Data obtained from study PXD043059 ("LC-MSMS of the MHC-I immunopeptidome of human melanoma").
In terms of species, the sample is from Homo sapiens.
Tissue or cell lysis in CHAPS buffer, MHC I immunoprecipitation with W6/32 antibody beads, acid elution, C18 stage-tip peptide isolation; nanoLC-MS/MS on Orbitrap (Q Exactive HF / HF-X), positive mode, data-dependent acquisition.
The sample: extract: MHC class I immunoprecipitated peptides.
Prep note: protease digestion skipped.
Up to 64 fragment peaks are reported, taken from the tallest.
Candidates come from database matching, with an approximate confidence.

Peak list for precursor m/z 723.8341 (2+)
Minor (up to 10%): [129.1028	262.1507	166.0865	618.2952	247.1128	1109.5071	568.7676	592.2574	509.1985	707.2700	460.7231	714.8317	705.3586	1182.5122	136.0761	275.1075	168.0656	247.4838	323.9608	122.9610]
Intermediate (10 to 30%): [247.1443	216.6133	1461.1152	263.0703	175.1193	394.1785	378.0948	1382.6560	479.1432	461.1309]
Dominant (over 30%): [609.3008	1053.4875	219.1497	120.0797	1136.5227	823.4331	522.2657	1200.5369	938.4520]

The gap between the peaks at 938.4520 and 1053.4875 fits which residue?
The spacing comes out at 115.0355. That corresponds to aspartate (D), residue mass 115.0269.

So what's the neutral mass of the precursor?
From (m/z − 1.00728) × 2 we get 1445.654 Da.

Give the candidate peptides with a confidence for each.
FVM(ox)DDTISPYSR 99%

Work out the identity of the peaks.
[(120.08, "imm. F"), (136.08, "imm. Y"), (175.12, "y(1)"), (219.15, "a(2)"), (247.11, "int VM(ox)"), (247.14, "b(2)"), (262.15, "y(2)"), (263.07, "int M(ox)D"), (378.09, "int M(ox)DD"), (394.18, "b(3)"), (460.72, "y(8)-H2O²⁺"), (479.14, "int M(ox)DDT"), (522.27, "y(4)"), (592.26, "y(10)-NH3²⁺"), (609.30, "y(5)"), (705.36, "y(6)-NH3"), (707.27, "b(6)-H2O"), (714.83, "precursor-H2O²⁺"), (823.43, "y(7)"), (938.45, "y(8)"), (1053.49, "y(9)"), (1136.52, "y(10)-CH4SO"), (1182.51, "y(10)-H2O")]

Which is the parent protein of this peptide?
Sphingolipid delta(4)-desaturase DES1 (DEGS1, O15121), residues 300 to 311.

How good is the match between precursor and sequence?
Referenced to the computed m/z of 723.8321, the error is +2.7 ppm.

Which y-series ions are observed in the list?
y1, y2, y4, y5, y7, y8 and y9.